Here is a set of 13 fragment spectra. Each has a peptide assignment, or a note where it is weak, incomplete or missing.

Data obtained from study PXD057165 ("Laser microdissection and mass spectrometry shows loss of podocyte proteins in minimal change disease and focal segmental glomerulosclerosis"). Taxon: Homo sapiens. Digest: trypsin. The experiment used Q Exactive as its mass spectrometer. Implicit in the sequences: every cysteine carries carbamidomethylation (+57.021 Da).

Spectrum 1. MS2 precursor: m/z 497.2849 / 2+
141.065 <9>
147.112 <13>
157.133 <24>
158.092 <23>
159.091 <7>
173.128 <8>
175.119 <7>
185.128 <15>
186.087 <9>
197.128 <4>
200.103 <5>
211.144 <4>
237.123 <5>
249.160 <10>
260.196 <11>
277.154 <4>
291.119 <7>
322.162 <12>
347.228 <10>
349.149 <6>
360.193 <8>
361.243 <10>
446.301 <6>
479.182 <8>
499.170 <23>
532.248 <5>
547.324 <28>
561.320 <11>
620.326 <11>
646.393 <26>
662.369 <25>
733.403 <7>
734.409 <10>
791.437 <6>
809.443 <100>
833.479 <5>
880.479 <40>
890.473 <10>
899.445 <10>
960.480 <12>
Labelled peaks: 147.11 (y1) | 157.13 (a2) | 185.13 (b2) | 260.20 (y2) | 347.23 (y3) | 446.30 (y4) | 561.32 (y5) | 662.37 (y6) | 791.44 (y7-H2O) | 809.44 (y7) | 880.48 (y8)
Best match: LAFTDVSIK - 99%
Stretches of unproven order: none

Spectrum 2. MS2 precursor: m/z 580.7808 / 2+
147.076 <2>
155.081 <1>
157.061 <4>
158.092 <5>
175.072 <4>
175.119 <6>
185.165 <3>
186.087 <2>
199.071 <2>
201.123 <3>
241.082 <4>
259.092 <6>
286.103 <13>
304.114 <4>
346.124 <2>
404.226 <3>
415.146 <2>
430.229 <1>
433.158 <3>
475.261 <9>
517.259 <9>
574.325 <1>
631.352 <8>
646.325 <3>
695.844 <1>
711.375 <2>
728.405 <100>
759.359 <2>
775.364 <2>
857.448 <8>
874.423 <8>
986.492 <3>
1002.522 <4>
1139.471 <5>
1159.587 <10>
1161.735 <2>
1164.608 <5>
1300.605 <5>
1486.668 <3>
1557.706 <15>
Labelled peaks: 147.08 (a2) | 155.08 (internal PG) | 157.06 (b2-H2O) | 158.09 (y1-NH3) | 175.07 (b2) | 175.12 (y1) | 241.08 (internal EE-H2O) | 259.09 (internal EE) | 286.10 (b3-H2O) | 304.11 (b3) | 346.12 (internal SEE) | 404.23 (y3) | 415.15 (b4-H2O) | 433.16 (b4) | 475.26 (y4) | 574.33 (y5) | 631.35 (y6) | 711.38 (y7-NH3) | 728.41 (y7) | 857.45 (y8) | 986.49 (y9)
Best match: SSEEPGVATQR - 99%
Stretches of unproven order: T9-Q10

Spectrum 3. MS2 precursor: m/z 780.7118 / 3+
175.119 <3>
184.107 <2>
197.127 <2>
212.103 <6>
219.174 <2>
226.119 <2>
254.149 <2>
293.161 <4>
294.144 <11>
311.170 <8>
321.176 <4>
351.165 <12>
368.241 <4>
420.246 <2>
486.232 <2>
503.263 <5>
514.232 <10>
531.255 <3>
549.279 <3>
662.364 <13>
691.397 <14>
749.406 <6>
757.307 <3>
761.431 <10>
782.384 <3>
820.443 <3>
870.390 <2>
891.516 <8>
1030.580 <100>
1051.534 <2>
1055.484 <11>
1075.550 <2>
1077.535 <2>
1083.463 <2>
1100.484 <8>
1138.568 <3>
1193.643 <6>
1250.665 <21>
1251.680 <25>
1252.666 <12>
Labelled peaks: 321.18 (y3) | 420.25 (y4) | 691.40 (y7) | 757.31 (b6) | 870.39 (b7) | 891.52 (y9) | 1051.53 (y10) | 1055.48 (b9) | 1138.57 (y11)
Best match: LDEHDFLGQFSCSLGTIVSSK - 90%
Stretches of unproven order: L1-F6, G8-Q9, S13-L14, G15-I17, S19-K21

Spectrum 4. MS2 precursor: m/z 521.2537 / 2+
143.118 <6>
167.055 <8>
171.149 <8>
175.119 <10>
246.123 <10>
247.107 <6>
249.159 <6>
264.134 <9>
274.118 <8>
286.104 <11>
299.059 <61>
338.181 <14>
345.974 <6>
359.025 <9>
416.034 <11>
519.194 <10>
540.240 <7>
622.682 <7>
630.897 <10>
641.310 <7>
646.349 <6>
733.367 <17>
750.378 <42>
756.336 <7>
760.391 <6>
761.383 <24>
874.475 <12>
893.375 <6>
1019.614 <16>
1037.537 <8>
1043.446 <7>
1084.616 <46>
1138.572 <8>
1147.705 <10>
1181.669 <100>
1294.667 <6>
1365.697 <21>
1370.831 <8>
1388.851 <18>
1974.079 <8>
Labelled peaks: 175.12 (y1) | 264.13 (a2) | 274.12 (b2-H2O) | 338.18 (y2) | 540.24 (y4) | 750.38 (y6)
Best match: QYPLSDYR - 90%
Stretches of unproven order: Q1-Y2, P3-L4, S5-D6

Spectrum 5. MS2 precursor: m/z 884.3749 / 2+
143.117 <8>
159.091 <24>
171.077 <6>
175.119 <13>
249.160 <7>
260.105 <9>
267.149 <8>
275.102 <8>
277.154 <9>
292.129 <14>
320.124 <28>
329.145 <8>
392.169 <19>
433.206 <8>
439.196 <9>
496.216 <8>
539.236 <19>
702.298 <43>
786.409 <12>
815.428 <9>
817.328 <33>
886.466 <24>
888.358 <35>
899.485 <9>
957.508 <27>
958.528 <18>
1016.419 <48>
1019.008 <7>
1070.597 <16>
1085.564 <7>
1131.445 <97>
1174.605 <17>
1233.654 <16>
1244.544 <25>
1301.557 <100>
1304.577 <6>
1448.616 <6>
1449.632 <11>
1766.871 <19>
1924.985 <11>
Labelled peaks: 175.12 (y1) | 292.13 (a3) | 320.12 (b3) | 392.17 (y3) | 433.21 (internal FGLD) | 539.24 (y4) | 702.30 (y5) | 817.33 (y6) | 888.36 (y7) | 1016.42 (y8) | 1131.45 (y9) | 1244.54 (y10) | 1301.56 (y11) | 1448.62 (y12) | 1449.63 (y12 iso1)
Best match: DGFFGLDQADYFGCR - 99%
Stretches of unproven order: D1-F3, G13-C14

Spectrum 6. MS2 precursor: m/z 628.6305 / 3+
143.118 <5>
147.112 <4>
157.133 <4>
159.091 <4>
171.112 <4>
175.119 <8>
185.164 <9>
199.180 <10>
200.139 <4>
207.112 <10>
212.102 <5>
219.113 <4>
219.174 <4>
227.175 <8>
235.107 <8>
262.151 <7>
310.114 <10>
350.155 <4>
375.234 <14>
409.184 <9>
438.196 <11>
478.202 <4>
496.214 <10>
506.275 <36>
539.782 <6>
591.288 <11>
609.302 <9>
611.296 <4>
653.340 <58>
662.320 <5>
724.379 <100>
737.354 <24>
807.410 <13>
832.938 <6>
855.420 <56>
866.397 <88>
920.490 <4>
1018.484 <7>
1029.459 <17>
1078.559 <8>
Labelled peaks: 175.12 (y1) | 219.11 (internal AF) | 262.15 (y2) | 310.11 (b3) | 350.16 (internal MAF) | 375.23 (y3) | 409.18 (b4) | 478.20 (b5-H2O) | 496.21 (b5) | 506.28 (y4) | 591.29 (b6-H2O) | 609.30 (b6) | 653.34 (y5) | 724.38 (y6) | 737.35 (b7) | 855.42 (y7) | 866.40 (b8) | 1018.48 (y8) | 1029.46 (b9)
Best match: DGHVSLQEYMAFMISR - 99%
Stretches of unproven order: D1-H3

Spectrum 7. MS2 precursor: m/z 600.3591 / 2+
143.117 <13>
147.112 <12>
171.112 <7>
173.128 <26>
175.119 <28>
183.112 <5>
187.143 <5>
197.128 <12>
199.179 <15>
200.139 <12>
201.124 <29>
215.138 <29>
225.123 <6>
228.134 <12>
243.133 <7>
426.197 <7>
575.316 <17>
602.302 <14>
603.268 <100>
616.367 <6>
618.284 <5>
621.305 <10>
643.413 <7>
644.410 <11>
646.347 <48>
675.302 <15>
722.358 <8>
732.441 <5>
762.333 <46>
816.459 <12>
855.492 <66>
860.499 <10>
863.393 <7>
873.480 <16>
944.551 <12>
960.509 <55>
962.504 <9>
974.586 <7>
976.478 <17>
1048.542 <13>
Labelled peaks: nothing assigned
Best match: none found

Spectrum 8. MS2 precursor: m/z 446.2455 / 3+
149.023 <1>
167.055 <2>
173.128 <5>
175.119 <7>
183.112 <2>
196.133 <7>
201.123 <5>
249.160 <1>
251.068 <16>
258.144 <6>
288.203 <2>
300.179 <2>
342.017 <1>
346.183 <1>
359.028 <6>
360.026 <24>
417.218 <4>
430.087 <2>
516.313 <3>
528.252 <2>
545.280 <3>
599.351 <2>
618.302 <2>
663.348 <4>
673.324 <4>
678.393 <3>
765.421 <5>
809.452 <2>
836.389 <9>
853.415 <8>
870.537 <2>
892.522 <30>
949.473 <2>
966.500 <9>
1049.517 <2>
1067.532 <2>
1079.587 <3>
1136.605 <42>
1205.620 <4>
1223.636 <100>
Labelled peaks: nothing assigned
Best match: unknown

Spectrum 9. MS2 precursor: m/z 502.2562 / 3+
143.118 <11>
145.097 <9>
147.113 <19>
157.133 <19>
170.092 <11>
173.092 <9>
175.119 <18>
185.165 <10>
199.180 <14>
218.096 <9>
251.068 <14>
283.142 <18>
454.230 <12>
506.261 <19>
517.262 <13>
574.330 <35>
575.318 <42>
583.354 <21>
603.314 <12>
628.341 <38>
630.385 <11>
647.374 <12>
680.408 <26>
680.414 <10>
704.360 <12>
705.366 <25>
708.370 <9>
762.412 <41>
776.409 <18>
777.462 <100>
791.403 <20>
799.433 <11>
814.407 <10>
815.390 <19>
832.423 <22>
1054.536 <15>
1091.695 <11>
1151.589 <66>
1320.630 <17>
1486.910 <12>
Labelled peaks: 147.11 (y1) | 283.14 (a2)
Best match: FYGPQVNNISHTK - 30%; or other - 70%

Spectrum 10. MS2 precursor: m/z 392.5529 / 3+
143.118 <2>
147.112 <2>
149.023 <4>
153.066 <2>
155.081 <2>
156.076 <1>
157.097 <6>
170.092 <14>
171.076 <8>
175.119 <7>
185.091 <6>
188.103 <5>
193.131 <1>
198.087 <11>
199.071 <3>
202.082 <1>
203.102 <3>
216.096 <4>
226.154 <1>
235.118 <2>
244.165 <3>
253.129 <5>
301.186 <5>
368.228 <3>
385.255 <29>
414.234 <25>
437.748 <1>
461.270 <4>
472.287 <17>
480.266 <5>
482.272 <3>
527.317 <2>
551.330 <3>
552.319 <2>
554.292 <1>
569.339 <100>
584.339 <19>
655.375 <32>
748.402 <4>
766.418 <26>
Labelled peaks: nothing assigned
Best match: not identified

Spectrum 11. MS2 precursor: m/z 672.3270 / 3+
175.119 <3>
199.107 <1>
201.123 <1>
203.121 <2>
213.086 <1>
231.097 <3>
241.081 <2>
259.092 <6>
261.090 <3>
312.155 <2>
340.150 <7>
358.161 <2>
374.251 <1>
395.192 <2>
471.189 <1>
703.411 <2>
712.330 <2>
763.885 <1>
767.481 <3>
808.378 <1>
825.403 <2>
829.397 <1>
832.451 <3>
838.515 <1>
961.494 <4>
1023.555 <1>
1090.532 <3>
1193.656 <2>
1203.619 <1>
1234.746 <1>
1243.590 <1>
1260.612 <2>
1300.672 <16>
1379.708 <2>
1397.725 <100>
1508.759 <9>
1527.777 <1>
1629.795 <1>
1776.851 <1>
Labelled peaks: 175.12 (y1) | 201.12 (internal SL) | 231.10 (a2) | 241.08 (b2-H2O) | 259.09 (b2) | 261.09 (internal ME) | 340.15 (b3-H2O) | 358.16 (b3) | 374.25 (y3) | 471.19 (b4-H2O) | 703.41 (y6) | 763.89 (y13(2+)) | 832.45 (y7) | 961.49 (y8) | 1090.53 (y9) | 1203.62 (y10) | 1300.67 (y11) | 1379.71 (y12-H2O) | 1397.73 (y12) | 1508.76 (y13-H2O)
Best match: EEVMEPPLEEESLEAKR - 99%
Stretches of unproven order: S12-E14, A15-K16

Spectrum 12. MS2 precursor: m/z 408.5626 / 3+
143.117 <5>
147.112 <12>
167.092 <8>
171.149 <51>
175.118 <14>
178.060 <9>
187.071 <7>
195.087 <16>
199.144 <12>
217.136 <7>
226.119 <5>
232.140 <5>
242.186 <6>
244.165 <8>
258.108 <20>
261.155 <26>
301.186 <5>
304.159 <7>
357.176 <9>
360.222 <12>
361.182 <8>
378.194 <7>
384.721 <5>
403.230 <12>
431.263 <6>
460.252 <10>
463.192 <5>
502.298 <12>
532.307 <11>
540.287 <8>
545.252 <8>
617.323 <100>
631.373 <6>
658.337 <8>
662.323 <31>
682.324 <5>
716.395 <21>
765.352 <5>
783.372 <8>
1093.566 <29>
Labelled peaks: 147.11 (y1) | 357.18 (b3) | 384.72 (y7(2+)) | 532.31 (y5) | 631.37 (y6) | 1093.57 (y10-NH3)
Best match: LQDVHVAEGKK - 90%
Stretches of unproven order: L1-D3, A7-K10

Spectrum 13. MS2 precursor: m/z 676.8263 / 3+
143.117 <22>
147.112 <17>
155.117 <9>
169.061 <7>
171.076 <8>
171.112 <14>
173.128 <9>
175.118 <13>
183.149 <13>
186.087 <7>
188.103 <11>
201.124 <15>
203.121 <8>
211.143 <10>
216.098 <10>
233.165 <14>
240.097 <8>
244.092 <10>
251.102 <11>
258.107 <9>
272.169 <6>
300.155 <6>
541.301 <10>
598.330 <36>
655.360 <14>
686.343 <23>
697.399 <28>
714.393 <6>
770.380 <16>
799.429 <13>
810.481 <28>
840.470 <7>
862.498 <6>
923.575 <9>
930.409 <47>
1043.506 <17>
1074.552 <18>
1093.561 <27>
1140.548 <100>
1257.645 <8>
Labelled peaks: nothing assigned
Best match: not identified